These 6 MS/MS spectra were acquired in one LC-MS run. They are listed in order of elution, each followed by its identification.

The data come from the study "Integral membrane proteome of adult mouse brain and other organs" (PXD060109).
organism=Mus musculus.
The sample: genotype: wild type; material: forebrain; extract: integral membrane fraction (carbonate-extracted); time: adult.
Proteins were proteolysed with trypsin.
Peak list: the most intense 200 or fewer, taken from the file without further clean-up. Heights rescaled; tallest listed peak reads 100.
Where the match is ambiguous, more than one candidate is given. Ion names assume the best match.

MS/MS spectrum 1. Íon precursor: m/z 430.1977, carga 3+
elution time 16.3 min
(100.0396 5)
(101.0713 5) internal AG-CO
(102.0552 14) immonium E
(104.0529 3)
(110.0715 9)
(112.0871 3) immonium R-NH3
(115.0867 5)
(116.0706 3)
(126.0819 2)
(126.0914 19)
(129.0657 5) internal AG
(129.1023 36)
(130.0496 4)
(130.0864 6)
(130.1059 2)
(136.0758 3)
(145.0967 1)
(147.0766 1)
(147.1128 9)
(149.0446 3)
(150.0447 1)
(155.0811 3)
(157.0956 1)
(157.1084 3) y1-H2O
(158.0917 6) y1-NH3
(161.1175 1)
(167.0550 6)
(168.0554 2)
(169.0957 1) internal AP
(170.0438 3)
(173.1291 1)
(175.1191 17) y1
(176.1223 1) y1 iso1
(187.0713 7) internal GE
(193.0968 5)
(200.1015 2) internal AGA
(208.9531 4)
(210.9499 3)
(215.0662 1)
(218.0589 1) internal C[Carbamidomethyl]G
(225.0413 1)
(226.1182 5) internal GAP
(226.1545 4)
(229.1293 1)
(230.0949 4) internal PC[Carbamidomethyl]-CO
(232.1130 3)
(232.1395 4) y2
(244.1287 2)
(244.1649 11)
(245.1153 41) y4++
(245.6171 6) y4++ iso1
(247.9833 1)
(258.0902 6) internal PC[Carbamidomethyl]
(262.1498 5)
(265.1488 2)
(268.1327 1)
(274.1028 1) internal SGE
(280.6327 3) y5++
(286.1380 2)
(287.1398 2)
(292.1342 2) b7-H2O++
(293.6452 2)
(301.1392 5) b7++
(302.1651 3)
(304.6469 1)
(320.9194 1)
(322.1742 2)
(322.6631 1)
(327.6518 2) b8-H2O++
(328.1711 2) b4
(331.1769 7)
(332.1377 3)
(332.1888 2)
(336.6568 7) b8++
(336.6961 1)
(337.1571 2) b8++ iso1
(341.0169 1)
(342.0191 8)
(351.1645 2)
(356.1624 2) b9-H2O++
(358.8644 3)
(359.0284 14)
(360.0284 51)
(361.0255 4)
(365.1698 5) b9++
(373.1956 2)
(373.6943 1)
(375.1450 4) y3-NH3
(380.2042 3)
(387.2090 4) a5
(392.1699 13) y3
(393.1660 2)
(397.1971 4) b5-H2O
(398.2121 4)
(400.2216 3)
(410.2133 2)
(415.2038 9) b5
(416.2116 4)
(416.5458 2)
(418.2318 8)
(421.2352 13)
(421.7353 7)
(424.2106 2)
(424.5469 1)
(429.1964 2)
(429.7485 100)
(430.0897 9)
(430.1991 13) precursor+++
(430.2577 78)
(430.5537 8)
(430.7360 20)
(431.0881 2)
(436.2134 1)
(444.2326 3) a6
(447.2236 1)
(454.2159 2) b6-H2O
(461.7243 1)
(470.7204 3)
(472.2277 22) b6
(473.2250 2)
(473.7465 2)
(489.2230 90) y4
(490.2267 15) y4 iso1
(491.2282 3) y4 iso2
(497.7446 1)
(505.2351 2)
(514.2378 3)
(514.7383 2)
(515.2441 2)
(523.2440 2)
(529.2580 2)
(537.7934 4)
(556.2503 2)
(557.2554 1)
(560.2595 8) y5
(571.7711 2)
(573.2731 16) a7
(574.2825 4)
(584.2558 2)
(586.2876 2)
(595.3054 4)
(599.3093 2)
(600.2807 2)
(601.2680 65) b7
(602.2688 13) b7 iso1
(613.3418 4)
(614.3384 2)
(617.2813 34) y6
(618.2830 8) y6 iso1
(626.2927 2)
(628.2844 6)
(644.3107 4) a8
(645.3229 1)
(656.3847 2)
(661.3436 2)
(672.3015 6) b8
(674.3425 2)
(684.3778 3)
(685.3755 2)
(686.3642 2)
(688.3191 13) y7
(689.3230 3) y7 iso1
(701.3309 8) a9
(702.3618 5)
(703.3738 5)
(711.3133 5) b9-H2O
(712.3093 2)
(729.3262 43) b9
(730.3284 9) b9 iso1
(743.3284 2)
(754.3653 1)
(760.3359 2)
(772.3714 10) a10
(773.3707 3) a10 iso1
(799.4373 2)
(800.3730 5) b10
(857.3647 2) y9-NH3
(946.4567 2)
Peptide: RGGGSGEAGAPC[Carbamidomethyl]GR (high, 99%)
Formula: C48H81N21O19S; Calculated mass: 1287.5738 Da; Precursor error: -2.0 ppm; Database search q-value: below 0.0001

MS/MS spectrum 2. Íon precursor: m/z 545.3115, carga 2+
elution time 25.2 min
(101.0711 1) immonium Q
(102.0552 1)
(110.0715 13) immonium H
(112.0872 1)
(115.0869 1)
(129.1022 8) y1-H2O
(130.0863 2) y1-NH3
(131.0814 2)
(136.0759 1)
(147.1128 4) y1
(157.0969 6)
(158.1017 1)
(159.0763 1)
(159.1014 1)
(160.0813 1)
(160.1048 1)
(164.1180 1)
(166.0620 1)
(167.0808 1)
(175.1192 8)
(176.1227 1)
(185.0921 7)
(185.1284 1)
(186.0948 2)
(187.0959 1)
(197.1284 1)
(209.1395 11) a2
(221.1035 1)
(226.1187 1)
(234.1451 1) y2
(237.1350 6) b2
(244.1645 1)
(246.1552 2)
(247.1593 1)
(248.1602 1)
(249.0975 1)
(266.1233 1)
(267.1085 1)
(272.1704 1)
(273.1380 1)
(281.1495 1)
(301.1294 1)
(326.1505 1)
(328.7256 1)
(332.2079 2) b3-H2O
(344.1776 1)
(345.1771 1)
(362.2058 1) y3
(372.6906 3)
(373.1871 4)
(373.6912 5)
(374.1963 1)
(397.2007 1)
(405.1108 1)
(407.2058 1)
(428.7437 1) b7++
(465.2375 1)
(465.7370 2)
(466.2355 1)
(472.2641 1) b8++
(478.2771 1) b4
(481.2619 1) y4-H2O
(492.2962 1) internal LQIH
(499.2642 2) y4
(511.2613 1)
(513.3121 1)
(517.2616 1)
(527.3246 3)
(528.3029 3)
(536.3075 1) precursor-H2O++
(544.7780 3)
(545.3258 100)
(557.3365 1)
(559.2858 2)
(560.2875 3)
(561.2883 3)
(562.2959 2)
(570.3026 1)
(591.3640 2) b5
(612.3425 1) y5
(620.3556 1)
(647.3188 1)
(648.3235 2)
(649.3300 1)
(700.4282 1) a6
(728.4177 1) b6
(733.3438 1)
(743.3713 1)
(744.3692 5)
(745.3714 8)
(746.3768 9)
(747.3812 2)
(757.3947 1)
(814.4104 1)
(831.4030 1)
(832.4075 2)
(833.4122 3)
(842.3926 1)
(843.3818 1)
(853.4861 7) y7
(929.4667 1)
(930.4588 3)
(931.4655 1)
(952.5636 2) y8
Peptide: HVLQIHQSK (high, 99%)
Formula: C48H80N16O13; Calculated mass: 1088.6091 Da; Precursor error: -0.6 ppm; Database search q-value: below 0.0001

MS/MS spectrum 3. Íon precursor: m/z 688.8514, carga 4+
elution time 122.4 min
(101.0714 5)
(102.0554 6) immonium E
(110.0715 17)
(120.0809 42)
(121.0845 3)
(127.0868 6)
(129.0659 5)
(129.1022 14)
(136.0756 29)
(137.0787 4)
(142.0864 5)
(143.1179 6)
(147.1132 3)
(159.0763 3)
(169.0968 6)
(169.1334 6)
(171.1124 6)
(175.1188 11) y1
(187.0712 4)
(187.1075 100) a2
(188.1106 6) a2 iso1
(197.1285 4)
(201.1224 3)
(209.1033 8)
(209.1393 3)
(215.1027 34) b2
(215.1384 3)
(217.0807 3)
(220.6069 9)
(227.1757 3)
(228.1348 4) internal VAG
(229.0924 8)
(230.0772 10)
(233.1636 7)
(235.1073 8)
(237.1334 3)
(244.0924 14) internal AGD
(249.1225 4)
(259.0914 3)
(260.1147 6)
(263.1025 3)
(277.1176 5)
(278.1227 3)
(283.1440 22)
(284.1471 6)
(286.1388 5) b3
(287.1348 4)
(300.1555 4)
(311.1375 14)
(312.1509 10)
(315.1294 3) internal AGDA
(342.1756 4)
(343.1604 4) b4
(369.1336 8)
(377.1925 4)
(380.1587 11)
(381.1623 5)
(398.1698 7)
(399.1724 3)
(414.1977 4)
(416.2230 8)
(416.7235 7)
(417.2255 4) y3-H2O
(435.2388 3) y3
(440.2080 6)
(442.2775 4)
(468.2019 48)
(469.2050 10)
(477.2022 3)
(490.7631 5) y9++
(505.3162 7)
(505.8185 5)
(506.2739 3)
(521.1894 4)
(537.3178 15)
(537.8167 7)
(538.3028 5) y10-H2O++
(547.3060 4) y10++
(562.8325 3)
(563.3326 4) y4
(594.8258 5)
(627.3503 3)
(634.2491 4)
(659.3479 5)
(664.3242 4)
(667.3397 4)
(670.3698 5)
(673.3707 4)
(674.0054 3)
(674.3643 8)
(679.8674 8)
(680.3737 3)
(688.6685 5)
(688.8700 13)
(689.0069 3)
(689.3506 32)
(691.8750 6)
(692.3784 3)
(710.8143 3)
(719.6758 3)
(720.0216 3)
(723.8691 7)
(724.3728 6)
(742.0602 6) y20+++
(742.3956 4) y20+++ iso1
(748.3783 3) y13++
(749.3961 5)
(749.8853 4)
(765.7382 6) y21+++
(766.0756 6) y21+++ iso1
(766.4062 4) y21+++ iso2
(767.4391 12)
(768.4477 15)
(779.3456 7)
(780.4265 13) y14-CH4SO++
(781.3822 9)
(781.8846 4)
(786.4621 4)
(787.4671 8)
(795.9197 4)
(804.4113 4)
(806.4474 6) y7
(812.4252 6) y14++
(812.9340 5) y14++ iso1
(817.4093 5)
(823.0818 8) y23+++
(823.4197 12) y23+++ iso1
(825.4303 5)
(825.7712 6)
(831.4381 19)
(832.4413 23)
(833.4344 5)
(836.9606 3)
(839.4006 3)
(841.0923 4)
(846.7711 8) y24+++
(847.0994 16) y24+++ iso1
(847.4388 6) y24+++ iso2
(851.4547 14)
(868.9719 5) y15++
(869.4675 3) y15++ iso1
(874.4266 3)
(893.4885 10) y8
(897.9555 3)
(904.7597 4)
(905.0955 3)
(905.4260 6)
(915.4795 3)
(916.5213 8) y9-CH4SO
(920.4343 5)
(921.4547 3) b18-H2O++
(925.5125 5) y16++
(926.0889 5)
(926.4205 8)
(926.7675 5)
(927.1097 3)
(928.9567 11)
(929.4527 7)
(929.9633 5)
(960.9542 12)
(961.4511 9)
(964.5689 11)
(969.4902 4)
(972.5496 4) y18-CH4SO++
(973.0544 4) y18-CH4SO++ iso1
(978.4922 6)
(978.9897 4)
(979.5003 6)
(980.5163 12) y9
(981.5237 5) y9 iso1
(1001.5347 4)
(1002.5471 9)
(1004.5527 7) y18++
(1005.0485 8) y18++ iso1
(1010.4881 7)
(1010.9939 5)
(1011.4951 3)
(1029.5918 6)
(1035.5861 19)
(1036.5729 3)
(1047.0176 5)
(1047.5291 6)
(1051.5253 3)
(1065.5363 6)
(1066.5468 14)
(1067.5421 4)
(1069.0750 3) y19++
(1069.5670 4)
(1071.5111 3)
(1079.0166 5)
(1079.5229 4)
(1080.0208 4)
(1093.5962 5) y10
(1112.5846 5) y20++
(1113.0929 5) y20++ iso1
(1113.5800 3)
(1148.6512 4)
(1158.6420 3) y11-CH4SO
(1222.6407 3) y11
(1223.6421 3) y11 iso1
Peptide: DVAGDASESALLKC[Carbamidomethyl]IELSSGSVKLM[Oxidation]R (high, 99%)
Formula: C114H198N32O42S2; Calculated mass: 2751.3783 Da; Precursor error: -0.6 ppm; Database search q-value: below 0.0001
Likely interfering peptide: HAC[Carbamidomethyl]VPVDFEEVHVSSNADEEDIRNAIM[Oxidation]AIR (5+), giving b2 at 209.1033, b3 at 369.1336, b4 at 468.2019, y4 at 506.2739, b6 at 664.3242, b7 at 779.3456, b8 at 926.4205

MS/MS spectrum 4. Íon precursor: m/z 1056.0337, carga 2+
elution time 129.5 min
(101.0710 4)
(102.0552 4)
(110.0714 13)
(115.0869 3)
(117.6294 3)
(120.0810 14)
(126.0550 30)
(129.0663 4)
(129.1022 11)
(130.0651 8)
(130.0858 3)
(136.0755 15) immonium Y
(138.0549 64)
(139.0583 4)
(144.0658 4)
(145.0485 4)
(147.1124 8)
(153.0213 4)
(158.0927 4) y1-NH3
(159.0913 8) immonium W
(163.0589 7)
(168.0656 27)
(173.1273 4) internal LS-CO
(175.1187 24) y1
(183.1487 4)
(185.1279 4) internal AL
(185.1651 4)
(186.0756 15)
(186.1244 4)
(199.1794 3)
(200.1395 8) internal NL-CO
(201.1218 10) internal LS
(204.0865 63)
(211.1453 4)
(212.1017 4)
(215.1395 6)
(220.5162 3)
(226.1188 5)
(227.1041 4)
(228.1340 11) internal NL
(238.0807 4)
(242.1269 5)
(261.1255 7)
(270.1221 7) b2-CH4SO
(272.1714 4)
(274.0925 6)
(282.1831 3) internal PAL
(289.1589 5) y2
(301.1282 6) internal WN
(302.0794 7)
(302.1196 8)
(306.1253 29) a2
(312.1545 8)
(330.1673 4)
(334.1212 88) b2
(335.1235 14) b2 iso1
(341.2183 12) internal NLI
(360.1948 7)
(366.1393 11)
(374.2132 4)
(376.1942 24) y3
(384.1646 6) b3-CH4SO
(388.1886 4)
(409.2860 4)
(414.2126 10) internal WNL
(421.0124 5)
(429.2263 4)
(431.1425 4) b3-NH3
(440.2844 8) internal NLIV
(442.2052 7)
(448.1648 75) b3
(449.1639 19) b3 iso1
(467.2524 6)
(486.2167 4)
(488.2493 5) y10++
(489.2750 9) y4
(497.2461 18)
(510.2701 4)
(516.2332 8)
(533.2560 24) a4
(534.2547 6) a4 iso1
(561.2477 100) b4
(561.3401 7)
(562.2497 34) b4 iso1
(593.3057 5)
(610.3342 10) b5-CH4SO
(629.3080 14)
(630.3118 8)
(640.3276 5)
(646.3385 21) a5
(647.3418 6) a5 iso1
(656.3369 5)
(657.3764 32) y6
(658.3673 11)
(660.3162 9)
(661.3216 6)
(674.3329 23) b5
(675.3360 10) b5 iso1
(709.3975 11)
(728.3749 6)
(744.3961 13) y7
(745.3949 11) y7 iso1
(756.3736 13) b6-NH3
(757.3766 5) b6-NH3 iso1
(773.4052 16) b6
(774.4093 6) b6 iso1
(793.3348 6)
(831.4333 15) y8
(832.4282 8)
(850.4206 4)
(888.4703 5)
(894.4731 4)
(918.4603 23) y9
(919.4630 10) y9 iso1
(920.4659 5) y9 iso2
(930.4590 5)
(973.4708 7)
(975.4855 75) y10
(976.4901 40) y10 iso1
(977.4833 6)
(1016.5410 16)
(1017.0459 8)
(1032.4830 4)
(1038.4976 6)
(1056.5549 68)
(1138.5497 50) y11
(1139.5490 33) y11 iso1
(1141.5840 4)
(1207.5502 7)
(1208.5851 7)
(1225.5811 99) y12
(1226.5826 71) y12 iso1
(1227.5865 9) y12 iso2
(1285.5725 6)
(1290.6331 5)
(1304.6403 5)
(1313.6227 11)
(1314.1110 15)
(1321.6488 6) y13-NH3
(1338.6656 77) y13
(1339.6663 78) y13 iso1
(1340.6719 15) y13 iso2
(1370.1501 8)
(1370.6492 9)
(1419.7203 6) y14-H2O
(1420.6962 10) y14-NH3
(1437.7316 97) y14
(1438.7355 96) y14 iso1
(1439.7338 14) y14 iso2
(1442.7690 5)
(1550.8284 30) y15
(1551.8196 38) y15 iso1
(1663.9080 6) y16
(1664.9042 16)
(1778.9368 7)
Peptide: M[Oxidation]WNLIVLSYGSSSPALSNR (high, 99%)
Formula: C93H147N25O29S; Calculated mass: 2110.0517 Da; Precursor error: +0.5 ppm; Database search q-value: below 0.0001

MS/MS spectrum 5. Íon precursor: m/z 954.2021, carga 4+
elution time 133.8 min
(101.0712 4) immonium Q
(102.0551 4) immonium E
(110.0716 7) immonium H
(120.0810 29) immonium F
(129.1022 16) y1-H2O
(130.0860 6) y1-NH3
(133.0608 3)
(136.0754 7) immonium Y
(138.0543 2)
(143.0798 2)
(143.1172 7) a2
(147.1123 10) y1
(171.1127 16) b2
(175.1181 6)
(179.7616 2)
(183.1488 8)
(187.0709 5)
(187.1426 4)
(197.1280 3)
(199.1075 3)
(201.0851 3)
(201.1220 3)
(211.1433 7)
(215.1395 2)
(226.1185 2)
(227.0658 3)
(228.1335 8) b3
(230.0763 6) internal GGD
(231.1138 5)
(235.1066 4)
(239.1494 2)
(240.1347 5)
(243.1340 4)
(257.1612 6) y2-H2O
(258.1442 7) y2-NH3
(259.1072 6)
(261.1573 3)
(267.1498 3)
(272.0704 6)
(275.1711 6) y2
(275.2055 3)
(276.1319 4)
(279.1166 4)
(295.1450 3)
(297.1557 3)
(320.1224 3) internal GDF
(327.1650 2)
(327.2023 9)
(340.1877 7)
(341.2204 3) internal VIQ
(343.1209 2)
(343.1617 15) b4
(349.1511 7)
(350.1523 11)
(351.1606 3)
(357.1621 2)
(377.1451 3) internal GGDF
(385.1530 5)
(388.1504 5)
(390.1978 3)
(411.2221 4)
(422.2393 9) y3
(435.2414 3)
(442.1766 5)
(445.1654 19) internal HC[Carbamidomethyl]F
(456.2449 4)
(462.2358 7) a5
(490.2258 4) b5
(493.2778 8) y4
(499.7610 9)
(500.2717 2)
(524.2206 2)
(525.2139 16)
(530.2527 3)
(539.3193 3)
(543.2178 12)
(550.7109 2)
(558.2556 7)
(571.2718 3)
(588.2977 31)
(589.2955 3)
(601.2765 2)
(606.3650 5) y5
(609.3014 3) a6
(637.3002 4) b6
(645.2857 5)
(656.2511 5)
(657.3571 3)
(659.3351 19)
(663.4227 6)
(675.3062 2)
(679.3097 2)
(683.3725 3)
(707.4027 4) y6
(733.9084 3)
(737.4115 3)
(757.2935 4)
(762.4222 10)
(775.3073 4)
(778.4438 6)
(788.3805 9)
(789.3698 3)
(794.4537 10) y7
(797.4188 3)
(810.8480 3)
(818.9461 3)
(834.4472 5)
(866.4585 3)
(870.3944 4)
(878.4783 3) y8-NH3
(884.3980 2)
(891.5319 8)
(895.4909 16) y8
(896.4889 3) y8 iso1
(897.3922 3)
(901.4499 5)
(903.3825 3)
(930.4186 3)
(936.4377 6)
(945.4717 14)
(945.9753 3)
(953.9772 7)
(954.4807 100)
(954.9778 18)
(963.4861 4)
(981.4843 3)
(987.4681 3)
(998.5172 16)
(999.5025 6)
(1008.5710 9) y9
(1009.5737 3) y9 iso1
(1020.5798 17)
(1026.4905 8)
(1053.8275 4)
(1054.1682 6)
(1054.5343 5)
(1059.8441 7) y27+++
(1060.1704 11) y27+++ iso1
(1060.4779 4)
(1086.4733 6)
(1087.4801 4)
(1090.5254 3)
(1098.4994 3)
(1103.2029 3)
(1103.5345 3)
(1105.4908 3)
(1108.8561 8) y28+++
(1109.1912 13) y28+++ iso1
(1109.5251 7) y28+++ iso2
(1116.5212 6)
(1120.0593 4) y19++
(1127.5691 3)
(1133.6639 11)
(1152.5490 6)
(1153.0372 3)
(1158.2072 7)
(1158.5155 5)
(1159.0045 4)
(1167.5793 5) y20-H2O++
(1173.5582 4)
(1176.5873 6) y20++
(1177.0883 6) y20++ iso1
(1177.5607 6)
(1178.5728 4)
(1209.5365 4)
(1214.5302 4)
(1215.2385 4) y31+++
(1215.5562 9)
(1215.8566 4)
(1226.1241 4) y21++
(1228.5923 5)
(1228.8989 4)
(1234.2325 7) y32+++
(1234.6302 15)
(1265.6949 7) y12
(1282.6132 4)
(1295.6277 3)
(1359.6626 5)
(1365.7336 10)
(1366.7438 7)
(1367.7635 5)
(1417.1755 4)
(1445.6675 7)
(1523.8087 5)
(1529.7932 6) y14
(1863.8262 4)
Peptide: LGGDFFTDEDEHVIQHC[Carbamidomethyl]FHYTGTVLTSTLAFQK (high, 99%)
Formula: C172H249N43O54S; Calculated mass: 3812.7781 Da; Precursor error: +0.3 ppm; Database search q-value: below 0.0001

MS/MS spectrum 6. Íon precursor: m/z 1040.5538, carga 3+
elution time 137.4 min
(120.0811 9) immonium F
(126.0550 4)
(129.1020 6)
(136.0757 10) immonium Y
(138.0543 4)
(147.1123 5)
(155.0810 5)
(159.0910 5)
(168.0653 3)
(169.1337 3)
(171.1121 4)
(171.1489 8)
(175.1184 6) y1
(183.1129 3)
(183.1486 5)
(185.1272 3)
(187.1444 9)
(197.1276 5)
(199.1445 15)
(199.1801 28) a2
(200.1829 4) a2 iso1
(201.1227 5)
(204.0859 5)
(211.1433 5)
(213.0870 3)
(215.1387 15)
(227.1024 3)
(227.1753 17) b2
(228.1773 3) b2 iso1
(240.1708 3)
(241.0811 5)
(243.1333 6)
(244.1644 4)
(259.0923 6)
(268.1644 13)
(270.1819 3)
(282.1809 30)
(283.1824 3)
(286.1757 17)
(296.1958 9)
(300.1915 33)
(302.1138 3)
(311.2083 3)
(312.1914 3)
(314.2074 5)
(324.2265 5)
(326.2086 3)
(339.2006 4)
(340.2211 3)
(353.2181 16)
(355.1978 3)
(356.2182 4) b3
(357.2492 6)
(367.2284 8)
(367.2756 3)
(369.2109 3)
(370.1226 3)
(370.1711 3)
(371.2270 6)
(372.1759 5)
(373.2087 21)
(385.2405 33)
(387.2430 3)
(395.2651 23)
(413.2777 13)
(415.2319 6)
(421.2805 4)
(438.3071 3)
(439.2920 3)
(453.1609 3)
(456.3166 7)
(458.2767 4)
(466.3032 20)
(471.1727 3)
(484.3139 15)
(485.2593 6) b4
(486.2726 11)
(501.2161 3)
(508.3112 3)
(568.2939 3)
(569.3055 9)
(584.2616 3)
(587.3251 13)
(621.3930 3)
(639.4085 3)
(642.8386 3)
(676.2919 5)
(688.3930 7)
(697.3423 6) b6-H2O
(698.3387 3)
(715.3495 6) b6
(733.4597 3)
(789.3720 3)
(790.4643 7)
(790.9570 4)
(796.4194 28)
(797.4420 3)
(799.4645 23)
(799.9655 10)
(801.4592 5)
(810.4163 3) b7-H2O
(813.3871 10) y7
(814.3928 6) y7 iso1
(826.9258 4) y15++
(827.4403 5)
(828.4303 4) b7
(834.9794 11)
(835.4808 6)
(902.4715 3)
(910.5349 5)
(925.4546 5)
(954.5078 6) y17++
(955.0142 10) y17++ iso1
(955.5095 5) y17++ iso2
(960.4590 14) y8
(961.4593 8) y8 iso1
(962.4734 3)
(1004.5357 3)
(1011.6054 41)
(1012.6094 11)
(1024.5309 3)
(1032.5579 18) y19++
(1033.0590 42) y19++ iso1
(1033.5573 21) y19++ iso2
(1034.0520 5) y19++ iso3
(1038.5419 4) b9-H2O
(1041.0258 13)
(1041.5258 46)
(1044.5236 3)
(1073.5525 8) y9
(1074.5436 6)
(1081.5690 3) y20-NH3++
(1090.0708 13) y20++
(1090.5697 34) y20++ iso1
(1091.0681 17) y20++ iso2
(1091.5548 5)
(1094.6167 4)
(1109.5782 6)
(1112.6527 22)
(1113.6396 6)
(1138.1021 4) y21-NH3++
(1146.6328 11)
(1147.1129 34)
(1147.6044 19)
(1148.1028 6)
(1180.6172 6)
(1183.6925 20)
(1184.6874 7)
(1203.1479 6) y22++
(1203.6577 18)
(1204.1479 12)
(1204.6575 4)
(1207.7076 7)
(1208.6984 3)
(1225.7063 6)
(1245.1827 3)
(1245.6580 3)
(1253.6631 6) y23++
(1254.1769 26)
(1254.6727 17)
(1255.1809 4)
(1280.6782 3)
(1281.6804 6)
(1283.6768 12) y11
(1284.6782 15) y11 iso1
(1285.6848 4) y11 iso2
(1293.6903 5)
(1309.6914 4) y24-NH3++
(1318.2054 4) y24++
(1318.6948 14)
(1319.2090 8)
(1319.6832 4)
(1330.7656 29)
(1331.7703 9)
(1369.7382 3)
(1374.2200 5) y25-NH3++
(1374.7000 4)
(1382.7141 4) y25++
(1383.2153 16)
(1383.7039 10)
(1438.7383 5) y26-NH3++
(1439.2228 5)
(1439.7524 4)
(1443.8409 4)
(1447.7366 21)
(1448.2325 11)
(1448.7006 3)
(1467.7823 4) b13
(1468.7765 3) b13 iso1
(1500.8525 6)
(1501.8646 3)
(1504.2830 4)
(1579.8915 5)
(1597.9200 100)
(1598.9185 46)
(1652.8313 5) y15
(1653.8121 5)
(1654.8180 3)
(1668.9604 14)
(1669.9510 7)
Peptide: LLEEETLIDGVRVPGNTPLLFSTYVMGR (high, 99%)
Formula: C140H227N35O43S; Calculated mass: 3118.6373 Da; Precursor error: +0.7 ppm; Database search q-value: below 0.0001
Likely interfering peptide: NVFDEAILAALEPPETQPK (2+), giving y1 at 147.1123, y2 at 244.1644, b6 at 676.2919, b7 at 789.3720, y7 at 796.4194, y8 at 925.4546, y10 at 1109.5782, y11 at 1180.6172, b13 at 1383.7039